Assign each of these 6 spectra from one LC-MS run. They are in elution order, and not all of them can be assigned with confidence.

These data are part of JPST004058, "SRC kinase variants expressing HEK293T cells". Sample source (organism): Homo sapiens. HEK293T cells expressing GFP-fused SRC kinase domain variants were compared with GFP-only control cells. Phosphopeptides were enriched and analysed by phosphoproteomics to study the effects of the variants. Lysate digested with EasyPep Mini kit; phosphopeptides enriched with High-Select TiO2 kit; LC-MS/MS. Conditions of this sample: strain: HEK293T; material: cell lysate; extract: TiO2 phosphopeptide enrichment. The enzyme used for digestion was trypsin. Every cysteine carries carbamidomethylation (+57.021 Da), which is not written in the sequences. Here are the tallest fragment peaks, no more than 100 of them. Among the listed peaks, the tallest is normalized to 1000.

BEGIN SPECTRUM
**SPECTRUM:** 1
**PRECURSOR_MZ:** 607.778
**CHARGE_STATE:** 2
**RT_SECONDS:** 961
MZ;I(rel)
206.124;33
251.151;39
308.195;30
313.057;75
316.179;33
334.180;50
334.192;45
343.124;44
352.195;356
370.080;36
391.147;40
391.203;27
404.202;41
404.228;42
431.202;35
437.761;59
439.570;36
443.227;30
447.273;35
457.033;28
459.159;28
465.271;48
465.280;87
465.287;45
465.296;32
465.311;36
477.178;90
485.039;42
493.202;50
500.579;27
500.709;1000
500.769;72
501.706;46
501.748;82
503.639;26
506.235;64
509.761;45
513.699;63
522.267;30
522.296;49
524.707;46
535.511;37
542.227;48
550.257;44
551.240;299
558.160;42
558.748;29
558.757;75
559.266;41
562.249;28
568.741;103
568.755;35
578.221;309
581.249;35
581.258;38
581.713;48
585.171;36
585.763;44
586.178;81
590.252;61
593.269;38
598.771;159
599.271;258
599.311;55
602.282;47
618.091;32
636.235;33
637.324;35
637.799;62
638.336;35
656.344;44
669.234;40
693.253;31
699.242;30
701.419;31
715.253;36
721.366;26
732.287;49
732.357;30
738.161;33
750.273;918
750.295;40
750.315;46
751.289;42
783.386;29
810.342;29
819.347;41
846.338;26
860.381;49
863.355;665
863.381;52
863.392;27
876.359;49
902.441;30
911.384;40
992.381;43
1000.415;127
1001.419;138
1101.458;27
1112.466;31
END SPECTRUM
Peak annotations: {"477.178": "y3", "578.221": "y4", "693.253": "y5", "750.273": "y6", "863.355": "y7", "1000.415": "y8", "500.709": "y8++", "1101.458": "y9", "551.240": "y9++", "352.195": "b3", "465.280": "b4", "522.296": "b5", "637.324": "b6", "459.159": "y3-H2O", "846.338": "y7-NH3", "542.227": "y9-H2O++", "334.192": "b3-H2O", "447.273": "b4-H2O", "404.202": "b8-H2O++", "598.771": "p-H2O++", "599.271": "p-NH3++", "251.151": "int HI", "1001.419": "y8 isotope"}
Shortlist: {"ITHIGDTSY(ph)K": "99%"}
Matched intensity: 59%
Stretches of unproven order: S8-K10

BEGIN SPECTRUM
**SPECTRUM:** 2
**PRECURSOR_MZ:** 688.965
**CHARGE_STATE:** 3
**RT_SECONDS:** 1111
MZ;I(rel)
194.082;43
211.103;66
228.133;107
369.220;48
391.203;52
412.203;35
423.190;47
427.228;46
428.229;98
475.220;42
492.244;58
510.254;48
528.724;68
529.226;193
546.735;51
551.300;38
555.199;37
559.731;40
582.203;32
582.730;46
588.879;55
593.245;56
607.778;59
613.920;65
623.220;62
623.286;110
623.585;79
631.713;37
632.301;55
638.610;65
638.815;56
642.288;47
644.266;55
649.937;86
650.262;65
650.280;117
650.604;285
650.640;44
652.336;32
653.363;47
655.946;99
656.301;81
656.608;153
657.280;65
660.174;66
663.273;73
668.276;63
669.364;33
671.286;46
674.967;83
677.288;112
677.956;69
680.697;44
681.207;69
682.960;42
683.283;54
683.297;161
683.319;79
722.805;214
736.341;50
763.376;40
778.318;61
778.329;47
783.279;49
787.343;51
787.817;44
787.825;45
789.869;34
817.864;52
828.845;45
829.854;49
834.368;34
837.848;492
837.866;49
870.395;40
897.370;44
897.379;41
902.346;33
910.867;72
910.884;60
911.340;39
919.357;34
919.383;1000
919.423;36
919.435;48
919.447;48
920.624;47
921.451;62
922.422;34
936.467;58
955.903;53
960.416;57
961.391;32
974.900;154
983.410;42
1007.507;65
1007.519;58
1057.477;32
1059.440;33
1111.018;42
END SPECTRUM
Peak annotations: {"722.805": "y10++", "837.848": "y12++", "919.383": "y13++", "983.410": "y14++", "655.946": "y14+++", "228.133": "b2", "391.203": "b3", "492.244": "b4", "663.273": "y9-H2O++", "778.318": "y11-H2O++", "828.845": "y12-H2O++", "910.867": "y13-NH3++", "974.900": "y14-NH3++", "475.220": "b4-NH3", "656.301": "p-H3PO4+++", "682.960": "p-H2O+++", "683.283": "p-NH3+++"}
Shortlist: {"VQYTETEPY(ph)HNYRER": "45%", "VQYTETEPYHNY(ph)RER": "40%", "VQYTET(ph)EPYHNYRER": "5%"}
The doubt is over which residue is modified.

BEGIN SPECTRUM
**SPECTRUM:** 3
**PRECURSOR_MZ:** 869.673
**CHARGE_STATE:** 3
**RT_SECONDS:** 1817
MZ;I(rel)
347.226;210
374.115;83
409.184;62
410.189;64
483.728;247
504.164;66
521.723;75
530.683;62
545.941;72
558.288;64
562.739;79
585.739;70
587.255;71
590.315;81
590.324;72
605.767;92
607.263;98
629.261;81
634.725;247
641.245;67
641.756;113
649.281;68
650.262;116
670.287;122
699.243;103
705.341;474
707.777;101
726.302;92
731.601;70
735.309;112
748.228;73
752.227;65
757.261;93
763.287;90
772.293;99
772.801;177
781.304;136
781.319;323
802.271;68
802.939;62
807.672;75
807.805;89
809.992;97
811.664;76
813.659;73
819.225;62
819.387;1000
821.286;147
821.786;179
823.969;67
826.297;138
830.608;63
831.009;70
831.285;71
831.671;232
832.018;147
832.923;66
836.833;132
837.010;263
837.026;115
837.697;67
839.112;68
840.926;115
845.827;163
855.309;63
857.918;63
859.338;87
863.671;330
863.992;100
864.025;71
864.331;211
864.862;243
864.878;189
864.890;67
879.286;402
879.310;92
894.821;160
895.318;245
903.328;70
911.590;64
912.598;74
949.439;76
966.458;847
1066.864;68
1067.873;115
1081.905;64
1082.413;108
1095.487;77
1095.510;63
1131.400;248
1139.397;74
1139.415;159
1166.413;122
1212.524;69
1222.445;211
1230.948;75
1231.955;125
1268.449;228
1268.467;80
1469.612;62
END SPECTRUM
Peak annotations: {"347.226": "y3", "590.315": "y5", "705.341": "y6", "819.387": "y7", "410.189": "y7++", "966.458": "y8", "483.728": "y8++", "1095.487": "y9", "605.767": "y10++", "670.287": "y11++", "864.862": "y14++", "409.184": "b3", "879.286": "b7", "1139.397": "b9", "1268.449": "b10", "634.725": "b10++", "699.243": "b11++", "821.286": "b13++", "894.821": "b14++", "1066.864": "b17++", "1230.948": "b20++", "949.439": "y8-NH3", "726.302": "y12-NH3++", "781.319": "b7-H3PO4", "585.739": "b10-H3PO4++", "650.262": "b11-H3PO4++", "707.777": "b12-H3PO4++", "772.293": "b13-H3PO4++", "845.827": "b14-H3PO4++", "1081.905": "b18-H3PO4++", "1222.445": "b20-NH3++", "837.010": "p-H3PO4+++", "863.671": "p-H2O+++", "863.992": "p-NH3+++", "374.115": "int EED", "772.801": "b13-H3PO4++ isotope", "821.786": "b13++ isotope", "864.331": "p-NH3+++ isotope", "895.318": "b14++ isotope", "1082.413": "b18-H3PO4++ isotope"}
Shortlist: {"KLS(ph)S(ph)SSEPYEEDEFNDDQSIK": "30%", "KLS(ph)SS(ph)SEPYEEDEFNDDQSIK": "30%", "KLSS(ph)S(ph)SEPYEEDEFNDDQSIK": "15%", "KLS(ph)SSS(ph)EPYEEDEFNDDQSIK": "10%", "something unlisted": "15%"}
The doubt is over which residue is modified.

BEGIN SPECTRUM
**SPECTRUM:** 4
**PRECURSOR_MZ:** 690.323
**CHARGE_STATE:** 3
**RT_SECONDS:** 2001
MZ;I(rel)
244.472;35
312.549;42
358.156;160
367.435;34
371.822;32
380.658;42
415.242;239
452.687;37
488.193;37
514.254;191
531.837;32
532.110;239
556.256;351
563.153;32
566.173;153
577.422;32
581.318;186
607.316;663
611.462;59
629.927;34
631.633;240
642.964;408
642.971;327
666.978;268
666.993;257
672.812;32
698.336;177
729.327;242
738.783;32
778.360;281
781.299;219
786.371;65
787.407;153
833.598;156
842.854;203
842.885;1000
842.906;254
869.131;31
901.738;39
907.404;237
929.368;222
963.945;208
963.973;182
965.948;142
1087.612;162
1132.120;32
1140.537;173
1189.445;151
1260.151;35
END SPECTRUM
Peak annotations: {"787.407": "y6", "607.316": "y10++", "778.360": "y12++", "842.885": "y13++", "907.404": "y14++", "963.945": "y15++", "642.964": "y15+++", "514.254": "b5", "415.242": "y3-NH3"}
Shortlist: {"AALEEVY(ph)PDLTPEETRR": "90%"}
Matched intensity: 39%
Stretches of unproven order: V6-Y7, P8-T11, P12-R17

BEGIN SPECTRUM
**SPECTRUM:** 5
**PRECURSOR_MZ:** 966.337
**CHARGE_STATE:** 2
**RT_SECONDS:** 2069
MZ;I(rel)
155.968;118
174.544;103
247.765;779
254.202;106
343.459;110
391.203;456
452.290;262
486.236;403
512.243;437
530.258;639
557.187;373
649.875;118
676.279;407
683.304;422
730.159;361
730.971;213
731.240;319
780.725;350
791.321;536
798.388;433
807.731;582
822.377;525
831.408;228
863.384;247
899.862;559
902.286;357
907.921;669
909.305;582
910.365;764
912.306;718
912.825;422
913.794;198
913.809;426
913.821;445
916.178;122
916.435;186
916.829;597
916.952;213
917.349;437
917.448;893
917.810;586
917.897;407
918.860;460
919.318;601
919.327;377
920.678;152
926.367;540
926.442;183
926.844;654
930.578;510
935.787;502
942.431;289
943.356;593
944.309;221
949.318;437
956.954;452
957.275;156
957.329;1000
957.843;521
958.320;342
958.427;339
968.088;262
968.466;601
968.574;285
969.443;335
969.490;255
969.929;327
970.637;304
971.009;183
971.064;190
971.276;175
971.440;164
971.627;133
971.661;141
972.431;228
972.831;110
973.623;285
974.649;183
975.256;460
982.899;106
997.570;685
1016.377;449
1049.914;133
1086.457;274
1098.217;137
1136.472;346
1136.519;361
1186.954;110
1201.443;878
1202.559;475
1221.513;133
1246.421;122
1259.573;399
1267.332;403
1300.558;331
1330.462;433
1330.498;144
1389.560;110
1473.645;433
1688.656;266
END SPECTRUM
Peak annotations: {"798.388": "y6", "958.427": "y7", "1201.443": "y8", "1330.498": "y9", "902.286": "y12++", "731.240": "b5", "917.349": "p-H3PO4++", "957.329": "p-H2O++", "957.843": "p-NH3++"}
Shortlist: {"KDDY(ph)EY(ph)CMSEYLR": "85%", "something unlisted": "15%"}
Matched intensity: 12%
Stretches of unproven order: D2-Y4, M8-R13

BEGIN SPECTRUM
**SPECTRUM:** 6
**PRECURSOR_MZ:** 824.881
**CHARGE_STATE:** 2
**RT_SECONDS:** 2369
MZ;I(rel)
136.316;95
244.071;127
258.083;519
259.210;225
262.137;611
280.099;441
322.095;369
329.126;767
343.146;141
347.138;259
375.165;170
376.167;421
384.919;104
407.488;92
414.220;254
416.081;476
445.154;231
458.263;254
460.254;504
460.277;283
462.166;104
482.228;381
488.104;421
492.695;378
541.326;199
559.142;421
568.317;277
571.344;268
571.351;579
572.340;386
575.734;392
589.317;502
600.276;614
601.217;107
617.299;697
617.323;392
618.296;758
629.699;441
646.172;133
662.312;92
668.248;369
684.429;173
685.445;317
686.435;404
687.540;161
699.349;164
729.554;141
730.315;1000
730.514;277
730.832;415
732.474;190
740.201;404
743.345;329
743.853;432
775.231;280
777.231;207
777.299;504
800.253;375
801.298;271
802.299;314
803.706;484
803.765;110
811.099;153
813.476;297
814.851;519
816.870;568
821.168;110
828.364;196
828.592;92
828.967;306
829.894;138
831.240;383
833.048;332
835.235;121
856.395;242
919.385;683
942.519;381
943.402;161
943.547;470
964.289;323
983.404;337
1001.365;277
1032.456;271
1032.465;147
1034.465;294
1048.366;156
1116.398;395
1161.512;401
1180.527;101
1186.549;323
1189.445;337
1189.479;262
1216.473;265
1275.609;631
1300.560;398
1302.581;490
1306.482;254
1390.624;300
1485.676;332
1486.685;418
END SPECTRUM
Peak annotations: {"262.137": "y2", "460.277": "y4", "589.317": "y5", "919.385": "y7", "1032.465": "y8", "1161.512": "y9", "1485.676": "y12", "743.345": "y12++", "375.165": "b3", "617.299": "b5", "1189.479": "b9", "600.276": "b5-NH3", "1486.685": "y12 isotope"}
Shortlist: {"YPNIELSY(ph)EVVDK": "99%"}
Matched intensity: 16%
Stretches of unproven order: P2-N3, S7-Y8, D12-K13